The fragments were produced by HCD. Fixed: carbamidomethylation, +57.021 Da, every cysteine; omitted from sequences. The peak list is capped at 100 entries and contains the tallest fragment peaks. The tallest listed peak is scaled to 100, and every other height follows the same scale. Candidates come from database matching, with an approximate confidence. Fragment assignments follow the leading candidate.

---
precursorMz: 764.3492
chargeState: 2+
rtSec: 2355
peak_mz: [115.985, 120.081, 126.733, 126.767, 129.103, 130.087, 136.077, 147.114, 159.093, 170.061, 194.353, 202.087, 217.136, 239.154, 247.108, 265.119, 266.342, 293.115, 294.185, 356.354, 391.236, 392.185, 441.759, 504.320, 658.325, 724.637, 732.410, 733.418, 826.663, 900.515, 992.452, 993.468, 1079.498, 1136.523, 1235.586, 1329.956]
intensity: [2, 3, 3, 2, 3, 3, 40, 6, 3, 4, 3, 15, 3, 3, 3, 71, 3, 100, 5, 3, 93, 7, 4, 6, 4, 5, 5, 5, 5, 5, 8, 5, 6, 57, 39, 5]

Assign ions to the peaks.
{"imm F": 120.081, "y1-H2O": 129.103, "y1-NH3": 130.087, "imm Y": 136.077, "y1": 147.114, "a2": 265.119, "b2": 293.115, "y2": 294.185, "y3": 391.236, "b3": 392.185, "y4": 504.320, "y8": 992.452, "y9": 1079.498, "y10": 1136.523, "y11": 1235.586}

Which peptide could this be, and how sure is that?
YEVGSDDEEIPFK
Confidence in the match: 99%